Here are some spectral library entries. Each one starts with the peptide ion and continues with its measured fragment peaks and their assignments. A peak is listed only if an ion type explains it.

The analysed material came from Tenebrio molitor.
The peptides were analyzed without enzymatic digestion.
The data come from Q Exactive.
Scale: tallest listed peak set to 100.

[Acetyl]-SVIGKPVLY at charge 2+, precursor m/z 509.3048
72.082 80 imm(V)
84.082 6 imm(K-NH3)
86.097 100 imm(L/I)
136.076 16 imm(Y)
169.133 4 int. PV-CO
171.113 1 int. IG
182.081 29 y1
185.165 7 int. VI-CO
186.124 4 int. GK
197.129 9 int. PV
201.123 1 a2
211.108 29 b2-H2O
213.160 2 int. VI
229.119 13 b2
295.165 9 y2
299.208 2 int. IGK
310.213 11 int. PVL
314.208 4 a3
342.203 5 b3
382.246 4 int. GKPV
399.224 2 b4
438.309 2 int. KPVL
491.288 20 y4
619.384 1 y5
676.403 33 y6
723.442 5 b7
789.489 15 y7
836.527 1 b8
Posterior probability: 0.99

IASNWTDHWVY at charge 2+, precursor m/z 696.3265
110.072 26 imm(H)
136.076 39 imm(Y)
157.134 93 a2
159.077 9 int. AS
159.092 100 imm(W)
182.081 65 y1
185.129 94 b2
202.082 11 int. SN
258.160 5 int. WV-CO
272.161 17 b3
273.119 3 int. ASN
281.150 11 y2
286.155 3 int. WV
324.146 4 int. HW
402.177 4 int. NWT
467.228 4 y3
540.221 14 int. WTDH
552.233 3 y8-NH3++
604.290 12 y4
820.362 12 y6
908.391 6 b8-NH3
925.417 31 b8
1006.444 29 y7
1083.502 6 a9
1111.491 26 b9
1120.489 6 y8
1207.513 77 y9
1210.560 14 b10
1278.556 37 y10
Posterior probability: 0.99

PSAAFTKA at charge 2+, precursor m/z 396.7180
70.066 100 imm(P)
74.061 8 imm(T)
84.082 10 imm(K-NH3)
90.056 2 y1
120.081 7 imm(F)
157.097 8 a2
185.092 6 b2
218.150 6 y2
238.119 5 b3-H2O
256.130 3 b3
319.197 4 y3
327.166 4 b4
391.198 1 int. AAFT
466.267 1 y4
537.305 1 y5
557.271 2 b6-H2O
608.341 5 y6
695.375 9 y7
Posterior probability: 0.99